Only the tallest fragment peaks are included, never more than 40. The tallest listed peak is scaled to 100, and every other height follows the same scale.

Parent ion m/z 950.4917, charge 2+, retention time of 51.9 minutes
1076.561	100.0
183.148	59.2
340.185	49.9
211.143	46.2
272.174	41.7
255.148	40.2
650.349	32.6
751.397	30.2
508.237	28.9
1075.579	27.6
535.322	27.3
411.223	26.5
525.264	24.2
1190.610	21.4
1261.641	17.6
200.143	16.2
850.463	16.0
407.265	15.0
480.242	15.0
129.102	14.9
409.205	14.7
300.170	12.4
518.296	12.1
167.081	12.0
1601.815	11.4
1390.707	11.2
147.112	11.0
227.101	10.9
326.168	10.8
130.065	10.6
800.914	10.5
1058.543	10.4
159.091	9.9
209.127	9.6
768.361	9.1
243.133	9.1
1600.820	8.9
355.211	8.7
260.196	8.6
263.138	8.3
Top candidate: WLPLEANPEVTN[Deamidated]QFLK
Estimated confidence: 0.98
Elemental formula: C89H134N20O26
Calculated monoisotopic mass: 1898.9778 Da
Precursor mass error: -4.7 ppm
Share of listed intensity explained: 75%
Source protein: Ubiquitin carboxyl-terminal hydrolase isozyme L3 (UCHL3, P15374)
Protein positions: 6-21
Organism: Homo sapiens
Assignments:
ion	m/z
y1-H2O	129.102
y1	147.112
imm W	159.091
LP-CO internal	183.148
LP internal	211.143
PE internal	227.101
LE internal	243.133
y2	260.196
a2	272.174
b2	300.170
PEV internal	326.168
PLE internal	340.185
y3	407.265
PLEA internal	411.223
y4-NH3	518.296
PLEAN internal	525.264
y4	535.322
y5	650.349
y6	751.397
y14++	800.914
y7	850.463
y9-H2O	1058.543
y9	1076.561
y10	1190.610
y11	1261.641
y14	1600.820
y14 isotope	1601.815

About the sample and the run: This one is from Homo sapiens. Enzyme: trypsin. Peptide fragmentation: HCD.